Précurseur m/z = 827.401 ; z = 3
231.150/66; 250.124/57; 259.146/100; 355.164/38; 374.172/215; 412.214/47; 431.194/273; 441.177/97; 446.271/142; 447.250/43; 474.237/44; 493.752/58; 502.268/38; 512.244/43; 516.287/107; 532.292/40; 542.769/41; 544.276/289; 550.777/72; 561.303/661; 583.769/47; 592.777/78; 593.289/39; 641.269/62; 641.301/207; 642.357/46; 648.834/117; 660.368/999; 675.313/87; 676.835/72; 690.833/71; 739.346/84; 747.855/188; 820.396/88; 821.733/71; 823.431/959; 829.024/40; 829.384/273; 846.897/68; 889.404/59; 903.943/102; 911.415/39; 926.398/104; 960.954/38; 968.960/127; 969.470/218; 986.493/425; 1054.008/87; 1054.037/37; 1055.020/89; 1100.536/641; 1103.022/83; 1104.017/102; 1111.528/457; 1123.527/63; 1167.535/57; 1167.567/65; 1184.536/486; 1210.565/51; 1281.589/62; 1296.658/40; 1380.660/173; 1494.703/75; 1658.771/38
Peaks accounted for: 1210.565 -> y11, 1380.660 -> y13, 690.833 -> y13²⁺, 903.943 -> y17²⁺, 960.954 -> y18²⁺, 969.470 -> b9, 1100.536 -> b10, 1658.771 -> b15, 1103.022 -> b21²⁺, 1494.703 -> y14-NH3, 747.855 -> y14-NH3²⁺, 821.733 -> precursor-NH3³⁺
Sequence: FGELLNHTGMLGEMQSVSVSSTR (85%)
Formula: C104H170N30O36S2; Theoretical neutral mass: 2479.1835 Da; Intensity explained: 18%; Bonds covered: 7 of 22; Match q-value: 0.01; Source protein: Isoform 2 of Glutamine and serine-rich protein 1 (QSER1, Q2KHR3-2); Residues: 1484-1506

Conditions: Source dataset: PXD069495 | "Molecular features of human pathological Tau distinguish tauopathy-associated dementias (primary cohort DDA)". The sample was sourced from Homo sapiens. Conditions of this sample: material: cerebral cortex; clinical group: chronic traumatic encephalopathy; extract: sarkosyl-insoluble fraction. Proteins were subjected to digestion with trypsin. Analysis was carried out on timsTOF Pro.